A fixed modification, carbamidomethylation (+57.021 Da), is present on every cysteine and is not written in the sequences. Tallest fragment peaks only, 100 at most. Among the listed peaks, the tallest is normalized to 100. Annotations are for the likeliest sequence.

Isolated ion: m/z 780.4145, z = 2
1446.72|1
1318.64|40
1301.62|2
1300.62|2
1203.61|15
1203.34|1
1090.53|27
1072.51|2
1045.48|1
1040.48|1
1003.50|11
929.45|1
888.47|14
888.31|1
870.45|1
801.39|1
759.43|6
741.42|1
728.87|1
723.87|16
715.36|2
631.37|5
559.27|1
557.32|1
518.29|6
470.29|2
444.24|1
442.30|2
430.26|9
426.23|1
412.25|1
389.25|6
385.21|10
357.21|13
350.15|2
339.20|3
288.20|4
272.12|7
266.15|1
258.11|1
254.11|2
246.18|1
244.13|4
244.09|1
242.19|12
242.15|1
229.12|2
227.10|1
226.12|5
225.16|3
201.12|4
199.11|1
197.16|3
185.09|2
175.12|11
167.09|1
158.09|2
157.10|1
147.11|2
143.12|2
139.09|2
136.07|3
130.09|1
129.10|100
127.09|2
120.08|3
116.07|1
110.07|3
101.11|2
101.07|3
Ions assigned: 175.12 (y1 +R), 288.20 (y2 +L), 389.25 (y3 +T), 518.29 (y4 +E), 631.37 (y5 +I), 759.43 (y6 +Q), 888.47 (y7 +E), 1003.50 (y8 +D), 1090.53 (y9 +S), 1203.61 (y10 +L), 1318.64 (y11 +D), 1446.72 (y12 +K), 723.87 (y12++), 242.19 (b2 +IK), 357.21 (b3 +D), 470.29 (b4 +L), 557.32 (b5 +S), 801.39 (b7 +DE), 929.45 (b8 +Q), 158.09 (y1-NH3), 741.42 (y6-H2O), 870.45 (y7-H2O), 1072.51 (y9-H2O), 1300.62 (y11-H2O), 1301.62 (y11-NH3), 715.36 (y12-NH3++), 225.16 (b2-NH3), 339.20 (b3-H2O), 442.30 (a4), 201.12 (internal-LS), 229.12 (internal-DL), 242.15 (internal-QI), 244.13 (internal-KD), 258.11 (internal-EQ), 444.24 (internal-KDLS), 101.07 (imm(Q)), 101.11 (imm(K))
Plausible peptides:
1. IKDLSDEQIETLR (confidence 0.99)
Modifications: none | Chemical formula: C66H114N18O25 | Theoretical neutral mass: 1558.8203 Da | Intensity explained: 57% | Measured neutral mass: 1558.814 Da | Residues the ladder does not order: none

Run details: The digestion used trypsin. Data were collected with HCD fragmentation on Q Exactive HF.